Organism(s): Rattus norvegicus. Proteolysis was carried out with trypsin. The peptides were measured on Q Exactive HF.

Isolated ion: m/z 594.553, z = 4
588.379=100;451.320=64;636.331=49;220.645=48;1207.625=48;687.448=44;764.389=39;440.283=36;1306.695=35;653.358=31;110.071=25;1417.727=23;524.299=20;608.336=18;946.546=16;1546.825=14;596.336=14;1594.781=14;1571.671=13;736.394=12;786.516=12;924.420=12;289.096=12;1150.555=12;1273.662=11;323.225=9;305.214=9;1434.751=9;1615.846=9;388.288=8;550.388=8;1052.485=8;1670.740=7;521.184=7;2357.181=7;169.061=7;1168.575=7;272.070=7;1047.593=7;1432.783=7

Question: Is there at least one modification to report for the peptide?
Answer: Yes, the following: a TMTpro tag on the N-terminus, carbamidomethylation on C5, carbamidomethylation on C8, carbamidomethylation on C10 and a TMTpro tag on K14.

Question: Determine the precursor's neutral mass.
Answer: Neutral mass = 4 × (m/z − 1.00728) = 2374.183 Da.

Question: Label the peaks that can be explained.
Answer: 451.32 (y1 +K[+304.2071]), 588.38 (y2 +H), 687.45 (y3 +V), 786.52 (y4 +V), 946.55 (y5 +C[+57.0215]), 1047.59 (y6 +T), 524.30 (y6++), 1207.63 (y7 +C[+57.0215]), 1306.70 (y8 +V), 1434.75 (y9 +Q), 1594.78 (y10 +C[+57.0215]), 653.36 (b3 +[+304.2071]-QGY), 1168.58 (b7), 1417.73 (y9-NH3), 636.33 (b3-NH3), 764.39 (b4-NH3), 924.42 (b5-NH3), 1052.49 (b6-NH3), 1150.56 (b7-H2O), 1571.67 (b10-H2O), 1670.74 (b11-H2O), 289.10 (internal-QC[+57.0215]), 521.18 (internal-VC[+57.0215]TC[+57.0215]), 110.07 (imm H), 305.21 (whole tag)

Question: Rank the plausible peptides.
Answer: [+304.2071]-QGYQC[+57.0215]QVC[+57.0215]TC[+57.0215]VVHK[+304.2071] (0.98)

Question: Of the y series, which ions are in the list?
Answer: y1, y2, y3, y4, y5, y6, y7, y8, y9 and y10.

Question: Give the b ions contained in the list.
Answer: b3 and b7.

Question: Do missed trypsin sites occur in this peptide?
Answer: Missed cleavages: none.